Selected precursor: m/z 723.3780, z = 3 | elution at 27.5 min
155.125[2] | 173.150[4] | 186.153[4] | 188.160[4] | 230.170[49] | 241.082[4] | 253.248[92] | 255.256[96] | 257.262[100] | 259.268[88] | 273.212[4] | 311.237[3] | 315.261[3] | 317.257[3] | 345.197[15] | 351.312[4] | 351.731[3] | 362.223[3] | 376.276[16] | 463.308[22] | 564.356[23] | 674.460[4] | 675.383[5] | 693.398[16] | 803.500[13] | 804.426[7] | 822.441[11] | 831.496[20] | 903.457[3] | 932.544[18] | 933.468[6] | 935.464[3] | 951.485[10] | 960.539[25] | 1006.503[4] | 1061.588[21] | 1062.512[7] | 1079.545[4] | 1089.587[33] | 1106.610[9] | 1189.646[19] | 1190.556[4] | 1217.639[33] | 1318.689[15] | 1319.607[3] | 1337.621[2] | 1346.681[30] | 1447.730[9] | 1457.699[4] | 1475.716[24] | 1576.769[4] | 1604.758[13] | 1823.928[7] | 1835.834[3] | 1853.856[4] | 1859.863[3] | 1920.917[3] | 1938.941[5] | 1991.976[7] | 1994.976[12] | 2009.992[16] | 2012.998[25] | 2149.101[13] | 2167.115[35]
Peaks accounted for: y1 376.28, y2 463.31, y3 564.36, y4 693.40, y5 822.44, y6 951.49, y7 1079.55, y9 1337.62, y11 1823.93, b1 345.20, b2++ 351.73, b3 831.50, b4 960.54, b5 1089.59, b6 1217.64, b7 1346.68, b8 1475.72, b9 1604.76, y4-H2O 675.38, y5-H2O 804.43, y6-H2O 933.47, y7-NH3 1062.51, y9-H2O 1319.61, y11-H2O++ 903.46, a2 674.46, a3 803.50, a4 932.54, a5 1061.59, a6 1189.65, a7 1318.69, a8 1447.73, a9 1576.77, whole tag 230.17
Sequence: [+229.1629]-DK[+229.1629]EEEQEEETSK[+229.1629], 99%
Molecular formula: C82[13C]12H153N18[15N]3O36; Precursor mass error: +1.0 ppm; Intensity explained: 47%; Backbone bonds with an ion: 11 of 11; Neutral mass: 2167.112 Da; Peptide ends: one end was not made by the enzyme; Order taken from the database: none

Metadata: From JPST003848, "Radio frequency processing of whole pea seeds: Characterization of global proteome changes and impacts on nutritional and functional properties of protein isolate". The sample analysed here came from Lathyrus oleraceus subsp. oleraceus. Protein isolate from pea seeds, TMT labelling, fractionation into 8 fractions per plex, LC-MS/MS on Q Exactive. Sample conditions: material: seed protein isolate. Digested with trypsin. Run on Q Exactive.